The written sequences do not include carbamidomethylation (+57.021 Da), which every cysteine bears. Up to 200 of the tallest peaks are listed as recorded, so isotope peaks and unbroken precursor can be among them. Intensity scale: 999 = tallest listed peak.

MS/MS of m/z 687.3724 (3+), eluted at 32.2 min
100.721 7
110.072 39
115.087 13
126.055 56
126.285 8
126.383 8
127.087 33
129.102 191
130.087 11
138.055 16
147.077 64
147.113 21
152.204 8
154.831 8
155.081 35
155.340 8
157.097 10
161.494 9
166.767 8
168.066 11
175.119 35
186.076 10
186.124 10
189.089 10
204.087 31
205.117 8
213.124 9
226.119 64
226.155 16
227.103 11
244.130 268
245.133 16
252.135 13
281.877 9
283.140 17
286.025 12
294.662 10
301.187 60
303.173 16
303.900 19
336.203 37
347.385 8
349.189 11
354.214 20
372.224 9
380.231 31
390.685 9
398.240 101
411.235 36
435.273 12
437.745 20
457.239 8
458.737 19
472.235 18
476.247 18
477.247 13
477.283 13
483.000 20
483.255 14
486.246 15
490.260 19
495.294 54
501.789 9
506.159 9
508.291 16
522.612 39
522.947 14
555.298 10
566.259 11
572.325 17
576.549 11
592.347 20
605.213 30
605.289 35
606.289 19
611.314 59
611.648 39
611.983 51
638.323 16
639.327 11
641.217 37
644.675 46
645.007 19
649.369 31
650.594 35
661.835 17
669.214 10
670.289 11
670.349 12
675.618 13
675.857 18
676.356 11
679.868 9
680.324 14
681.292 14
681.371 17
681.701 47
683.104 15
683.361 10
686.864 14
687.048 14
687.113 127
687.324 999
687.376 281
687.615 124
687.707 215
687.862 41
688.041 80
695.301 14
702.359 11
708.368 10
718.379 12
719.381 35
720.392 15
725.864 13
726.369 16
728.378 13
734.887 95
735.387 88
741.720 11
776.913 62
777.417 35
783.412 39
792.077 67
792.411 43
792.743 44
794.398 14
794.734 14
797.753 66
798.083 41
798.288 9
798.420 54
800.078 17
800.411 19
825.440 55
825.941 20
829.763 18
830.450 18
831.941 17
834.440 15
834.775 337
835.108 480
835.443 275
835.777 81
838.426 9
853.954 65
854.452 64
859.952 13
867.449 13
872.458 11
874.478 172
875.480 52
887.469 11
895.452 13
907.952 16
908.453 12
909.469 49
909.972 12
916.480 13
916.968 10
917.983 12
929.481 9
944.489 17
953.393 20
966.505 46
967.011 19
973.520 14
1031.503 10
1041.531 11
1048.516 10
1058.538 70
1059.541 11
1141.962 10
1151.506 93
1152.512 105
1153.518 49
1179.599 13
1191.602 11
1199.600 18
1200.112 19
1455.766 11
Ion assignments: 147.113 -> y1 +K; 301.187 -> y3 +PG; 398.240 -> y4 +P; 495.294 -> y5 +P; 592.347 -> y6 +P; 649.369 -> y7 +G; 874.478 -> y9 +PQ; 437.745 -> y9++; 501.789 -> y10++ +K; 679.868 -> y14++; 1455.766 -> y15 +P; 776.913 -> y16++ +P; 825.440 -> y17++ +P; 853.954 -> y18++ +G; 917.983 -> y19++ +Q; 966.505 -> y20++ +P; 644.675 -> y20+++; 226.155 -> b2 +KP; 354.214 -> b3 +Q; 411.235 -> b4 +G; 508.291 -> b5 +P; 303.173 -> b6++ +P; 830.450 -> b8 +PQ; 887.469 -> b9 +G; 944.489 -> b10 +G; 1058.538 -> b11 +N; 734.887 -> b15++; 783.412 -> b16++ +P; 831.941 -> b17++ +P; 129.102 -> y1-H2O; 130.087 -> y1-NH3; 186.124 -> y2-H2O; 380.231 -> y4-H2O; 909.469 -> y19-NH3++; 336.203 -> b3-H2O; 294.662 -> b6-NH3++; 726.369 -> b15-NH3++; 681.371 -> precursor-H2O+++; 681.701 -> precursor-NH3+++; 687.376 -> precursor+++; 252.135 -> int GPP; 283.140 -> int PQG; 349.189 -> int GPPP; 477.247 -> int PQGPP; 645.007 -> y20+++ isotope; 687.707 -> precursor+++ isotope; 688.041 -> precursor+++ 2nd isotope; 735.387 -> b15++ isotope; 777.417 -> y16++ isotope; 825.941 -> y17++ isotope; 854.452 -> y18++ isotope; 875.480 -> y9 isotope; 909.972 -> y19-NH3++ isotope; 967.011 -> y20++ isotope; 1059.541 -> b11 isotope
Sequence: KPQGPPPQGGNKPQGPPPPGK
Certainty: confident
Other contenders: none
Mods: none
Mass error: -0.5 ppm
Matched intensity: 33%

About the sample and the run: Source organism: Homo sapiens. Conditions of this sample: material: stimulated saliva; extract: LysC and trypsin digest; method: nano-LC C18 reversed phase, Q Exactive HF, top12 DDA HCD. Fragment ions were generated by HCD.